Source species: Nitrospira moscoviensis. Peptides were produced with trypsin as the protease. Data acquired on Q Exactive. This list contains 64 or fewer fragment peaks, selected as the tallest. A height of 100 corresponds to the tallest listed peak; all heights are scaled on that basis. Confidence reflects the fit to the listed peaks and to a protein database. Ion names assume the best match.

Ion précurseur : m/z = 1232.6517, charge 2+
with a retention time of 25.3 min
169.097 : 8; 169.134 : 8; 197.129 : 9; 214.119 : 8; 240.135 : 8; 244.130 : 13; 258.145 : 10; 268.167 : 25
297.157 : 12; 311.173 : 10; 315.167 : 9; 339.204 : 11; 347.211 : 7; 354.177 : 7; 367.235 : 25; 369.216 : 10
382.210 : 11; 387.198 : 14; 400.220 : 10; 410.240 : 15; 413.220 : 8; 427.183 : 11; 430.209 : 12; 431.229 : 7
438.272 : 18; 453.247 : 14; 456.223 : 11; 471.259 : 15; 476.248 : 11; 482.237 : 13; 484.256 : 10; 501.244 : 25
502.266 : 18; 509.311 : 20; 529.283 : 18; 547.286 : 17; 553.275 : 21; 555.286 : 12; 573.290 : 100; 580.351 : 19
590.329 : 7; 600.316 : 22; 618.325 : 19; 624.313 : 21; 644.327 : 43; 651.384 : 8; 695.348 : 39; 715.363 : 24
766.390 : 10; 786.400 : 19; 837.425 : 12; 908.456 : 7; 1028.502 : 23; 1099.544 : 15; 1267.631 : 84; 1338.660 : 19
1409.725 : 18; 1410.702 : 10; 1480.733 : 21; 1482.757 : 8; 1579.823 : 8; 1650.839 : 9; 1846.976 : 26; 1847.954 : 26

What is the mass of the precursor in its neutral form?
It comes to 2463.289 Da, via (m/z − 1.00728) × 2.

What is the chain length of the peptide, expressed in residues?
Residue count: 29.

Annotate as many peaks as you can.
mz,ion
169.097,internal AP
169.134,internal PV-CO
197.129,internal PV
214.119,internal AAA
240.135,internal AAP
244.130,internal TAA
258.145,y2-H2O
268.167,internal APV
297.157,internal PAAG
311.173,internal AAAP
315.167,internal TAAA
339.204,internal AAPV
354.177,internal PAAGG
367.235,internal PVAV
387.198,b4-H2O
427.183,internal PAEE
438.272,internal PVAVA
476.248,b5
509.311,internal PVAVAA
529.283,b6-H2O
547.286,b6
555.286,y5-H2O
573.290,y5
590.329,a7
600.316,b7-H2O
618.325,b7
644.327,y6
715.363,b8
786.400,y8
1028.502,y12
1099.544,y13
1267.631,y15
1338.660,y16
1409.725,y17
1480.733,y18
1579.823,y19
1650.839,y20
1846.976,y22

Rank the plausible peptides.
FGVTAAAPVAVAAAPAAGGGAAAAPAEEK, 99%

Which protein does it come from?
Multifunctional fusion protein (rplJL, A0A0K2G9H7), residues 214 to 242.